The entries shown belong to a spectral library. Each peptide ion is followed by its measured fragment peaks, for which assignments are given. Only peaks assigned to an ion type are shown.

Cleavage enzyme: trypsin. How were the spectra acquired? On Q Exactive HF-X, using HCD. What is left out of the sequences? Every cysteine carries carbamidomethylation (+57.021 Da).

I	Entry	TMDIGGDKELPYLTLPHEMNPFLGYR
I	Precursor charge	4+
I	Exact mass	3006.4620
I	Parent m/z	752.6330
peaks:
    peak 205.103 I=1000 [a2]
    peak 233.098 I=378 [b2]
    peak 233.131 I=212 [internal-PY-CO]
    peak 235.122 I=204 [internal-PH]
    peak 261.126 I=239 [internal-PY]
    peak 348.127 I=673 [b3]
    peak 395.209 I=202 [y3]
    peak 472.262 I=110 [internal-NPFL]
    peak 508.294 I=238 [y4]
    peak 632.307 I=162 [y10++]
    peak 650.006 I=183 [y16+++]
    peak 680.836 I=921 [y11++]
    peak 737.377 I=131 [y12++]
    peak 787.901 I=158 [y13++]
    peak 844.445 I=248 [y14++]
    peak 849.777 I=223 [y22+++]
    peak 866.465 I=134 [y7]
    peak 887.471 I=128 [y23+++]
    peak 925.812 I=294 [y24+++]
    peak 947.425 I=271 [b9]
    peak 974.507 I=354 [y16++]
    peak 997.504 I=179 [y8]
    peak 1060.511 I=289 [b10]
    peak 1126.551 I=200 [y9]
    peak 1128.557 I=104 [b20++]
    peak 1360.663 I=552 [y11]
$$$$
Match probability: 99%

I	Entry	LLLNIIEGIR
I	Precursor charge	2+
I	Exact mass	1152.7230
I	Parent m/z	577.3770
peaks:
    peak 175.121 I=116 [y1]
    peak 199.183 I=1000 [a2]
    peak 200.142 I=61 [internal-LN-CO]
    peak 227.178 I=822 [b2]
    peak 228.137 I=231 [internal-LN]
    peak 340.264 I=73 [b3]
    peak 341.223 I=174 [internal-LLN]
    peak 345.229 I=209 [y3]
    peak 426.313 I=45 [a4]
    peak 437.281 I=61 [b4-NH3]
    peak 454.308 I=134 [b4]
    peak 474.273 I=291 [y4]
    peak 539.402 I=32 [a5]
    peak 550.370 I=28 [b5-NH3]
    peak 567.396 I=47 [b5]
    peak 587.359 I=721 [y5]
    peak 700.445 I=354 [y6]
    peak 797.465 I=46 [y7-NH3]
    peak 814.488 I=763 [y7]
    peak 910.549 I=63 [y8-NH3]
    peak 927.574 I=928 [y8]
    peak 1040.661 I=93 [y9]
$$$$
Match probability: 99%